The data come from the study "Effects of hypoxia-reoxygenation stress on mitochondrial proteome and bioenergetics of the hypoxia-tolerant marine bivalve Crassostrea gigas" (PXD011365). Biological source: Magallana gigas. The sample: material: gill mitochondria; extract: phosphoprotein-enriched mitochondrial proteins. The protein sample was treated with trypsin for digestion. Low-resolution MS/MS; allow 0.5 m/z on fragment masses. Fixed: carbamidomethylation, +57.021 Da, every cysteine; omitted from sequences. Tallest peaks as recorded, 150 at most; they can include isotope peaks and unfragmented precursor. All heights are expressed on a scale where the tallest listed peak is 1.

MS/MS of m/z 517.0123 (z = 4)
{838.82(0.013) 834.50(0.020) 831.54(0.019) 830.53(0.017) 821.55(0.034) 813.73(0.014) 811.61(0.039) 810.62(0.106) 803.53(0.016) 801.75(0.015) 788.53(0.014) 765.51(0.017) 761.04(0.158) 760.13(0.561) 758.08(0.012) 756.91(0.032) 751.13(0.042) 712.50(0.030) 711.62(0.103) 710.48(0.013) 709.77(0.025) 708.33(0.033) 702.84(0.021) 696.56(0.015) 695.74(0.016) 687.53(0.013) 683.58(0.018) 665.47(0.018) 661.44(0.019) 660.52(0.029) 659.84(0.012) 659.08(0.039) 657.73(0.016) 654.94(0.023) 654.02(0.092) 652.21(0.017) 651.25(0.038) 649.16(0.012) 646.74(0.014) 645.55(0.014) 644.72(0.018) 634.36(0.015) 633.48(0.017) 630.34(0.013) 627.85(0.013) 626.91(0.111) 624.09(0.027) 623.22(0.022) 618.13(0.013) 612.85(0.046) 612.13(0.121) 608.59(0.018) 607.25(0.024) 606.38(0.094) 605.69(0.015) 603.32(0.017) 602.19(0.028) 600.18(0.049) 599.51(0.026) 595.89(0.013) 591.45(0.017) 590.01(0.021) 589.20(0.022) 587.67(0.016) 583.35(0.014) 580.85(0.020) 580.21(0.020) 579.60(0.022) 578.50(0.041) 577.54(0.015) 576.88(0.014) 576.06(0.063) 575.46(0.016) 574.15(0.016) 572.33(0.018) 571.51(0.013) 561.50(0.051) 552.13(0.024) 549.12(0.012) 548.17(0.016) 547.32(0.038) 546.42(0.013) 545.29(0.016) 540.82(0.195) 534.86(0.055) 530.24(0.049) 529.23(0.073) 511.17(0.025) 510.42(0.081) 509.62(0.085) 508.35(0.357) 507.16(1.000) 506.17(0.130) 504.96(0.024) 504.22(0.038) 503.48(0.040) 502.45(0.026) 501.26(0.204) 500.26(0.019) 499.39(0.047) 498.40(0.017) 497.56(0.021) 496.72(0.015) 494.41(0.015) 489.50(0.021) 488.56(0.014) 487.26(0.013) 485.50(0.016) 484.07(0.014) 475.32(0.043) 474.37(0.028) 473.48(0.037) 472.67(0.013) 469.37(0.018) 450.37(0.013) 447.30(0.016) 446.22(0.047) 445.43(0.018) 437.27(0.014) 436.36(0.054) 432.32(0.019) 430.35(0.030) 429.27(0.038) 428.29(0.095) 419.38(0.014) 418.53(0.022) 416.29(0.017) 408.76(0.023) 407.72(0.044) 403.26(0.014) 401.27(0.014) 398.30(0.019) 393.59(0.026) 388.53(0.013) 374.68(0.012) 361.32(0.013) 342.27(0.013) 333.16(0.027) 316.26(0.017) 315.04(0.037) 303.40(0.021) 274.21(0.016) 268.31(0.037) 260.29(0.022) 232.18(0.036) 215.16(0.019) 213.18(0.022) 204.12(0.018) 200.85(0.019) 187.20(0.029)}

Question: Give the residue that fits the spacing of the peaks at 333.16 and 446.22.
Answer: The spacing of 113.06 matches leucine or isoleucine (L/I), whose residue mass is 113.08.

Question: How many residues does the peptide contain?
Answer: 17 residues long.

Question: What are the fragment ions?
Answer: 232.18: b_2; 260.29: y_2; 333.16: b_3; 428.29: b_4-H2O; 429.27: b_4-H2O M+1; 446.22: b_4; 447.30: b_4 M+1; 507.16: y_12+++; 509.62: b_9++; 540.82: y_13+++; 547.32: b_5; 548.17: b_5 M+1; 612.13: y_15+++; 654.02: y_10++; 711.62: y_11++; 760.13: y_12++; 810.62: y_13++

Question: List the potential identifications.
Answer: CATITPDEERVEEFKLK
Confidence in the match: 0.99
Other possibilities: none

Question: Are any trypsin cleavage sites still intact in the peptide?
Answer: Number missed: 2, directly after R10 and K15.

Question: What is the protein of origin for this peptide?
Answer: Isocitrate dehydrogenase [NADP] (Q5QGY7), residues 115 to 131 (not unique: other genes encoding it, 5).